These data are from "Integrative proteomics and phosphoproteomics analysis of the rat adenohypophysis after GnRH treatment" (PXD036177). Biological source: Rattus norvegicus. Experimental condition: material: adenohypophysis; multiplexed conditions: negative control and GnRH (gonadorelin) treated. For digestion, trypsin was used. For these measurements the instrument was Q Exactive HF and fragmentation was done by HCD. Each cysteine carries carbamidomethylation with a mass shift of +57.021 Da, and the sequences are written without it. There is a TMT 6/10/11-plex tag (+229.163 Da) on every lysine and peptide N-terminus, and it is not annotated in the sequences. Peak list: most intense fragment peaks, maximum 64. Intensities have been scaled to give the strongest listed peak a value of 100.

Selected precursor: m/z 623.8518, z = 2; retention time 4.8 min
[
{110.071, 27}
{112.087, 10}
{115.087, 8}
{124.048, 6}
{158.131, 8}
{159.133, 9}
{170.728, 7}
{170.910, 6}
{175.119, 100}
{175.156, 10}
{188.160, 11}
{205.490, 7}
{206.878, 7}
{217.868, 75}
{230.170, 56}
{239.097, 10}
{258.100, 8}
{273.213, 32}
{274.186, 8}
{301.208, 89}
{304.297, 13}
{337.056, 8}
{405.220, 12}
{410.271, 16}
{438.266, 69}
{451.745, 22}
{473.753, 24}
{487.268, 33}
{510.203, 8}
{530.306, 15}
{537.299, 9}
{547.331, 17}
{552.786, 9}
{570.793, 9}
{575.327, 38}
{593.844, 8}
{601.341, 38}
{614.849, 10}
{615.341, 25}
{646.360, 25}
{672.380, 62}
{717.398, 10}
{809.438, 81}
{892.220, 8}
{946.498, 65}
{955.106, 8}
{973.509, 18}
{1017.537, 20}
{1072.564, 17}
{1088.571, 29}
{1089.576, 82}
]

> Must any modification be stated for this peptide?
None.

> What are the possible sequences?
AHHAAGQAVR
Certainty: secure

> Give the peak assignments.
H immonium 110.07, R-NH3 immonium 112.09, y(1) 175.12, intact tag 230.17, a(1) 273.21, y(2) 274.19, b(1) 301.21, y(8)²⁺ 405.22, a(2) 410.27, b(2) 438.27, b(7)²⁺ 451.75, y(9)²⁺ 473.75, b(8)²⁺ 487.27, y(5) 530.31, a(3) 547.33, b(3) 575.33, y(6) 601.34, p-H2O²⁺ 614.85, p-NH3²⁺ 615.34, b(4) 646.36, y(7) 672.38, b(5) 717.40, y(8) 809.44, y(9) 946.50, b(8) 973.51

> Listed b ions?
b1, b2, b3, b4, b5, b7 and b8.

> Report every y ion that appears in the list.
y1, y2, y5, y6, y7, y8 and y9.

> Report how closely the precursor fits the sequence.
The mass error is -0.2 ppm, as the calculated m/z is 623.8519.